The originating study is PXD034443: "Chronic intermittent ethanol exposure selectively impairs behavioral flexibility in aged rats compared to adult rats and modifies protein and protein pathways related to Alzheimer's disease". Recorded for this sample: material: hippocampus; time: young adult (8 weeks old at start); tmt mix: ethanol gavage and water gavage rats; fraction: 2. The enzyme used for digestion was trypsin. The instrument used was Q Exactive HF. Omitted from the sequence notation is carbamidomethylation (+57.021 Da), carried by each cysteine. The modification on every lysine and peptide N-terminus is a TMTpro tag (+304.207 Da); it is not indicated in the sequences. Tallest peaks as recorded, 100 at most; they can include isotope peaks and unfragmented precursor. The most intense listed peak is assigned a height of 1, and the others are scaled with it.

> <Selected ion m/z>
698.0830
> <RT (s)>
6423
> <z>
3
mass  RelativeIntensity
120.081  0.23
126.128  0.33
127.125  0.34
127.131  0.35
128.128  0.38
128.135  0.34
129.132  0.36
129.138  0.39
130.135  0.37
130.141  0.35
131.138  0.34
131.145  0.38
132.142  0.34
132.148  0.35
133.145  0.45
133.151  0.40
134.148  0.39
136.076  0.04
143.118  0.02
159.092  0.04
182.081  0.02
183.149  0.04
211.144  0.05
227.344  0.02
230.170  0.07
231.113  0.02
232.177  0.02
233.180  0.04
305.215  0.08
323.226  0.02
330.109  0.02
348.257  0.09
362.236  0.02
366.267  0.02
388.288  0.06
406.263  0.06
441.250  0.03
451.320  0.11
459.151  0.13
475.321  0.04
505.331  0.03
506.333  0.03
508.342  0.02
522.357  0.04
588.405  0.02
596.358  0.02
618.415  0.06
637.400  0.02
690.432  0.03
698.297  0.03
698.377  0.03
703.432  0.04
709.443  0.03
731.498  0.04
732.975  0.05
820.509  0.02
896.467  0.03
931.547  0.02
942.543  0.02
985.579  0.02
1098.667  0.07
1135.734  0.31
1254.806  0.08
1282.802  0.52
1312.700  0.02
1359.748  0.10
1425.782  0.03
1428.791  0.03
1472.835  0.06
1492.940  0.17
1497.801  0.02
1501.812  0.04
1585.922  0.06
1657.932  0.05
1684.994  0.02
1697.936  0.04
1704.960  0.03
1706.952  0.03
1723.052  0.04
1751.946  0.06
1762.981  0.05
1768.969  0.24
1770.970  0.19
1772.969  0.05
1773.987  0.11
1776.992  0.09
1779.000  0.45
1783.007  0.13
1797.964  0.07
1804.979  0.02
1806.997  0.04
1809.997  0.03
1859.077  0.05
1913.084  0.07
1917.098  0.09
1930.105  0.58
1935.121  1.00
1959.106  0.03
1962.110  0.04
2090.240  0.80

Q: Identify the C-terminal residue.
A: Y, tyrosine.

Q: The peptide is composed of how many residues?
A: Length: 13 residues.

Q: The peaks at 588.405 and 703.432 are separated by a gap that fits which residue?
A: The separation is 115.027, consistent with aspartate (D) at residue mass 115.027.

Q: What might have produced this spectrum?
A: GLLDKFPLFTAVY
Confidence in the match: 99%

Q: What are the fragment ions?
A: 120.08 = F immonium; 126.13 = reporter ion; 127.13 = reporter ion; 127.13 = reporter ion; 128.13 = reporter ion; 128.14 = reporter ion; 129.13 = reporter ion; 129.14 = reporter ion; 130.14 = reporter ion; 130.14 = reporter ion; 131.14 = reporter ion; 131.15 = reporter ion; 132.14 = reporter ion; 132.15 = reporter ion; 133.15 = reporter ion; 133.15 = reporter ion; 134.15 = reporter ion; 136.08 = Y immonium; 182.08 = y1; 305.22 = tag ion; 362.24 = b1; 475.32 = b2; 588.41 = b3; 690.43 = b7²⁺; 703.43 = b4; 820.51 = b9²⁺; 1135.73 = b5; 1254.81 = a6; 1282.80 = b6; 1492.94 = b8; 1723.05 = b10-H2O

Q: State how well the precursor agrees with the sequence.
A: Calculated m/z 698.0828 implies an error of +0.3 ppm.

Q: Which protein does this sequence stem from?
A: Glycerol-3-phosphate dehydrogenase [NAD(+)] (Gpd1l, D3ZAP9), residues 316 to 328; the same sequence is also encoded elsewhere (other genes: 1).